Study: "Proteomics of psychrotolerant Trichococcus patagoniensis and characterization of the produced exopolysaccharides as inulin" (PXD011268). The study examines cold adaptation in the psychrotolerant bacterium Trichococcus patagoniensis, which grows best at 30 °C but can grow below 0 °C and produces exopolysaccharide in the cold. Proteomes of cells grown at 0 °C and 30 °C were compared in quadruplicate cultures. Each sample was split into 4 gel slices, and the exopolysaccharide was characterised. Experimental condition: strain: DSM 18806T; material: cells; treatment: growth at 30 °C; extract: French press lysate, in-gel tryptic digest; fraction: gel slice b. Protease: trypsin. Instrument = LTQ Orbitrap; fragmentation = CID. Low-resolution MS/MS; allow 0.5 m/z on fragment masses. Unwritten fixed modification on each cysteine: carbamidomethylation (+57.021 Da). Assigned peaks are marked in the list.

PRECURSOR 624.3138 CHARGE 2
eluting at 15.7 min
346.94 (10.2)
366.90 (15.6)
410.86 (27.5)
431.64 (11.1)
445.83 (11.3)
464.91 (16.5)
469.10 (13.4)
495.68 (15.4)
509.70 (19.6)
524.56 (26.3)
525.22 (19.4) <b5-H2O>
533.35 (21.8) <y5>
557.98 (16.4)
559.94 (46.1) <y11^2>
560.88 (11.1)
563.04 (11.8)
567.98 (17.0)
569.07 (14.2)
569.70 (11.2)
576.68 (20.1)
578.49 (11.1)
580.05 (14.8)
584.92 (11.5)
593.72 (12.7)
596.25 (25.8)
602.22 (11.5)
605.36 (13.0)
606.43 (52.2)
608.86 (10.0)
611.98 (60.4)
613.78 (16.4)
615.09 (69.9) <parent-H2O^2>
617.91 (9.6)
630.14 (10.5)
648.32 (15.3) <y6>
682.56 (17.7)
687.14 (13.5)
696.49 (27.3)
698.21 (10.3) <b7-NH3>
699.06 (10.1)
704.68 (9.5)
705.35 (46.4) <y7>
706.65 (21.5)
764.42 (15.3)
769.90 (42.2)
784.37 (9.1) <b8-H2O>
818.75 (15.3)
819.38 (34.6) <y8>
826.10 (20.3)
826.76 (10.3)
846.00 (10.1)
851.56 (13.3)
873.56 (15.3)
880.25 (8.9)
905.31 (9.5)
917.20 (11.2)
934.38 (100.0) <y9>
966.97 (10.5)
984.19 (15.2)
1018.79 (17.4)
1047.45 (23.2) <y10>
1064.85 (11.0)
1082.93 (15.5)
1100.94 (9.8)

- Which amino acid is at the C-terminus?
  Lysine [K].

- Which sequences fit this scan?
  EAIDNGDSVTVK
Posterior probability: 99%

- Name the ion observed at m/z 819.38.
  You are looking at y8 at m/z 819.38, which corresponds to the last 8 residues (NGDSVTVK), charge 1+.

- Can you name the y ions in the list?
  y5, y6, y7, y8, y9, y10 and y11.

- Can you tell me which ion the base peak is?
  The ion observed at m/z 934.38 is y9. It represents the last 9 residues (DNGDSVTVK), charge 1+.